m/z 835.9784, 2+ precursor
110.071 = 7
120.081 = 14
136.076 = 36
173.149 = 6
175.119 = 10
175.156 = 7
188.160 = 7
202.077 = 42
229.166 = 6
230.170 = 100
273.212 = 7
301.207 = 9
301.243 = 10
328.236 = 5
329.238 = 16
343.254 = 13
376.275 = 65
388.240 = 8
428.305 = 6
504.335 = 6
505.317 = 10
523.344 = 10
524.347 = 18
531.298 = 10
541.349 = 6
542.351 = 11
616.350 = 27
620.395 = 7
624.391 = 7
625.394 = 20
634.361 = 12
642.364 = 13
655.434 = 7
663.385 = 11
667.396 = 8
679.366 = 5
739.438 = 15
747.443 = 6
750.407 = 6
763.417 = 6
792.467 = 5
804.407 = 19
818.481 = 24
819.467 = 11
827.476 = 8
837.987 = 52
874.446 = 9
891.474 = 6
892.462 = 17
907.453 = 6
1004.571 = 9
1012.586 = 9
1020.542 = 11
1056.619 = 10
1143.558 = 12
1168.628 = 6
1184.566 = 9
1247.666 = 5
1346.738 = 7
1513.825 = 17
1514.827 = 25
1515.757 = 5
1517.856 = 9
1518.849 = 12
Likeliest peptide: (+229.16)-ASLDFAGLYQK(+229.16)
Conf.: leaning
Could also be: (+229.16)-ASIDFAGLYQK(+229.16) [doubtful]
Precursor neutral mass: 1669.942 Da
Annotation, taking the likeliest candidate: y1 +K(+229.16) = 376.275; y2 +Q = 504.335; y3 +Y = 667.396; y9(2+) = 642.364; b1 +(+229.16)-A = 301.207; b2 +S = 388.240; b4 +LD = 616.350; b5 +F = 763.417; b7 +AG = 891.474; b8 +L = 1004.571; a1 = 273.212; p-NH3(2+) = 827.476; immonium F = 120.081; immonium Y = 136.076; whole tag = 230.170

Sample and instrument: In terms of species, the sample is from Chryseobacterium sp. P567. Sample conditions: strain: WX1; material: cells; time: 24 h; medium: doxycycline degradation medium. Digestion enzyme: trypsin. MS2 spectra: HCD, acquired on Orbitrap Exploris 480.